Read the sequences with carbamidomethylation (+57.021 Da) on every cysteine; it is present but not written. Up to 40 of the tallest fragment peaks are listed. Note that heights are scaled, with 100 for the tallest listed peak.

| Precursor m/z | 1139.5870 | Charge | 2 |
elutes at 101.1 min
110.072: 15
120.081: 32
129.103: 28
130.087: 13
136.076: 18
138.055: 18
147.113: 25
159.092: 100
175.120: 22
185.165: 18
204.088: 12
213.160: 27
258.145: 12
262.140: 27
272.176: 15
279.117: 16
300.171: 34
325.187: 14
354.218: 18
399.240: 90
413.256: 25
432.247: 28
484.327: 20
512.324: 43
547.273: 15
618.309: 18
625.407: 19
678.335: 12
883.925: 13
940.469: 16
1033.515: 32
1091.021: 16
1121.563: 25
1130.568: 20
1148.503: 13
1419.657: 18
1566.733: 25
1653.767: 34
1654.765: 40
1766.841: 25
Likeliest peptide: VLWLLSFDDDKNTLADAVDK (confidence 99%)
Modifications: none
Explained intensity: 77%
Protein match: Transformation/transcription domain-associated protein (TRRAP, Q9Y4A5)
Protein positions: 3202-3221
Species: Homo sapiens
Residues the ladder does not order: V1-L2, D8-L14, A17-V18
Fragment annotation: 120.081 (immonium F), 129.103 (y1-H2O), 130.087 (y1-NH3), 147.113 (y1), 159.092 (immonium W), 185.165 (a2), 213.160 (b2), 262.140 (y2), 272.176 (internal-LW-CO), 300.171 (internal-LW), 399.240 (b3), 413.256 (internal-LWL), 432.247 (y4), 484.327 (a4), 512.324 (b4), 547.273 (y5), 618.309 (y6), 625.407 (b5), 883.925 (y16++), 940.469 (y17++), 1033.515 (y18++), 1419.657 (y13), 1566.733 (y14), 1653.767 (y15), 1654.765 (y15 M+1), 1766.841 (y16)

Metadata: The analysed material came from Homo sapiens. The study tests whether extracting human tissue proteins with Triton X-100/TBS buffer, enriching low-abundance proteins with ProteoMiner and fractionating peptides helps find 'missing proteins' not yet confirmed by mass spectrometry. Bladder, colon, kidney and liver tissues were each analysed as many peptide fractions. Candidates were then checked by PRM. The sample: material: bladder tissue; method: LC-MS/MS, Q Exactive HF. The proteins underwent trypsin digestion. The experiment used HCD for fragmentation.